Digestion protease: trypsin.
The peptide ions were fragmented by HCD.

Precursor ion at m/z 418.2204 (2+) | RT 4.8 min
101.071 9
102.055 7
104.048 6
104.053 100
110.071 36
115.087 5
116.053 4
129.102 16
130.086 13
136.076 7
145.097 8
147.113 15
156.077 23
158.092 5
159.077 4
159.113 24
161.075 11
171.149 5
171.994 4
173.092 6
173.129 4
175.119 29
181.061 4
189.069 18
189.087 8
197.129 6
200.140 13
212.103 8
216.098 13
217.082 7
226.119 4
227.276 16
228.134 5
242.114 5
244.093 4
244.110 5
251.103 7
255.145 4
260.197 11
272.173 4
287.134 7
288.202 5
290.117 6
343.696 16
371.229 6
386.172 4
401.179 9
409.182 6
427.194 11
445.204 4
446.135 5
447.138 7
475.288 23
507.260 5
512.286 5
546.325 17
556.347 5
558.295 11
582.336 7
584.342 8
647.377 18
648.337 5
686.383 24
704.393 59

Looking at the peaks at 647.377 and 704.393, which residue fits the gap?
The spacing comes out at 57.016. That corresponds to glycine (G), residue mass 57.021.

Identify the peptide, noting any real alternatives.
MGTASQIK (0.99)

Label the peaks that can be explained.
y1 at 147.113; y2 at 260.197; y4 at 475.288; y5 at 546.325; y6 at 647.377; y7 at 704.393; b2 at 189.069; b3 at 290.117; y1-H2O at 129.102; y1-NH3 at 130.086; y3-NH3 at 371.229; y7-H2O at 686.383; y7-H2O++ at 343.696; a2 at 161.075; int. TA-CO at 145.097; int. GT at 159.077; int. TA at 173.092; int. SQ at 216.098; int. ASQ at 287.134; imm. Q at 101.071; imm. M at 104.053

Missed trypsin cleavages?
None were missed.

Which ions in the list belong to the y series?
y1, y2, y4, y5, y6 and y7.

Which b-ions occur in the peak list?
b2 and b3.